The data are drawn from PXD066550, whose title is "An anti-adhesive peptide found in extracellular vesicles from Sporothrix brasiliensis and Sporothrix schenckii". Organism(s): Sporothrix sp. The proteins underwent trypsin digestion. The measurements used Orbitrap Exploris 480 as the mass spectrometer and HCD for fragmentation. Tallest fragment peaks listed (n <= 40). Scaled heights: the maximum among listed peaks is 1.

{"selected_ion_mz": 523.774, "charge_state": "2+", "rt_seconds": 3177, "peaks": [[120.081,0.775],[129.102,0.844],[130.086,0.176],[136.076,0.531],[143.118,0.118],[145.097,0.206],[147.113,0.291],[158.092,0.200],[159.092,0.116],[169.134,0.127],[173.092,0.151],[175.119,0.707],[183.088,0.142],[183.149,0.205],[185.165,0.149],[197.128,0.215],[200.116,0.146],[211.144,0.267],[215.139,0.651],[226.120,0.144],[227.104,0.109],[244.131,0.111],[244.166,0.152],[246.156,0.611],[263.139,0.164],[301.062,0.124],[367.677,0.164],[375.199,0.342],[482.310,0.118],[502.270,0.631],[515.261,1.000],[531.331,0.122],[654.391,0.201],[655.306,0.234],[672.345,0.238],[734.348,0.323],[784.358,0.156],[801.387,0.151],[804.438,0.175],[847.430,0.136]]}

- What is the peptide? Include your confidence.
  (carb)-RLPFDEAR
Estimated probability: 90%

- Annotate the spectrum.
  F immonium: 120.081
y1-NH3: 158.092
y1: 175.119
internal-LP-CO: 183.149
b1: 200.116
internal-LP: 211.144
y2: 246.156
y6++: 367.677
y3: 375.199
precursor-NH3++: 515.261
b5: 672.345
y6: 734.348
b6-NH3: 784.358
b6: 801.387
y7: 847.430

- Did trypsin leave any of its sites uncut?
  The sequence shows 1: after R1.

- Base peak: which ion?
  Assignment for m/z 515.261: precursor-NH3++, i.e. the whole peptide after loss of ammonia.

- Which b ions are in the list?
  b1, b5 and b6.

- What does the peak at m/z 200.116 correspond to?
  The peak at m/z 200.116 is b1: the first residue (R), charge 1+.